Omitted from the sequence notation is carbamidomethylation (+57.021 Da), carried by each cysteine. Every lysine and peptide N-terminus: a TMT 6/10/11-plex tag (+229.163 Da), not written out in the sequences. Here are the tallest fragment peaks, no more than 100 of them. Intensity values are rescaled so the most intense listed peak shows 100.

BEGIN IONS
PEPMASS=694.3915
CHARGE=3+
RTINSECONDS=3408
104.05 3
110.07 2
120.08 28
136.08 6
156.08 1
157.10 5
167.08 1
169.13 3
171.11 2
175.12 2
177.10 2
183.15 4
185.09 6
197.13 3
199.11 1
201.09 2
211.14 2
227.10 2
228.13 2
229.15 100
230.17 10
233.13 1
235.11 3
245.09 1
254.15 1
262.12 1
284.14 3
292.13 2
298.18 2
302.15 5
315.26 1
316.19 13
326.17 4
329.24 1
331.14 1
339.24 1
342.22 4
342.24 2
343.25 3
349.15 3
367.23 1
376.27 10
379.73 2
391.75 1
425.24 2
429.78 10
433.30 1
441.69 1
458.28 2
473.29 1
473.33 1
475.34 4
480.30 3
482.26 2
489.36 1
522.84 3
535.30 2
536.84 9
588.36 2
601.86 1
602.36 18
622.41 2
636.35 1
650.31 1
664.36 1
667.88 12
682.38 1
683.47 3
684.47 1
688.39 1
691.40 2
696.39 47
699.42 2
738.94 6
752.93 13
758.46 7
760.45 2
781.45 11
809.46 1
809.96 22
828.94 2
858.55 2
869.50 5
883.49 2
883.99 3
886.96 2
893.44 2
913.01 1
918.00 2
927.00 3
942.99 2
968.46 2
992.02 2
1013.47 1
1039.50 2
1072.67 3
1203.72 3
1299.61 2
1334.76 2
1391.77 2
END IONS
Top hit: VKGDTIMMGIGGFSPL
Assignment confidence: 0.99
PTMs: only the fixed ones; Precursor error: +2.9 ppm; Taxon: Oceanidesulfovibrio marinus; Termini: one end was not made by the enzyme
What each peak is:
229.15  y2 +PL
316.19  y3 +S
329.24  b1 +V
858.55  b4 +KGD
429.78  b4++
480.30  b5++ +T
1072.67  b6 +I
536.84  b6++
1203.72  b7 +M
602.36  b7++
1334.76  b8 +M
667.88  b8++
1391.77  b9 +G
696.39  b9++
752.93  b10++ +I
781.45  b11++ +G
809.96  b12++ +G
883.49  b13++ +F
927.00  b14++ +S
211.14  y2-H2O
298.18  y3-H2O
918.00  b14-H2O++
688.39  p-H2O+++
157.10  int. SP-CO
167.08  int. SP-H2O
171.11  int. GI
185.09  int. SP
228.13  int. GIG
235.11  int. FS
262.12  int. GGF
292.13  int. GFS
349.15  int. GGFS
104.05  imm M
120.08  imm F
230.17  cleaved tag
883.99  b13++ 13C

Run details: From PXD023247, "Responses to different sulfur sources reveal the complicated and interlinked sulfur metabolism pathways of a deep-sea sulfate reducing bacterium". Sample origin: Oceanidesulfovibrio marinus. Conditions of this sample: run type: fraction series; strain: CS1; material: cells. Digestion enzyme: trypsin. Instrument: Q Exactive Plus, HCD.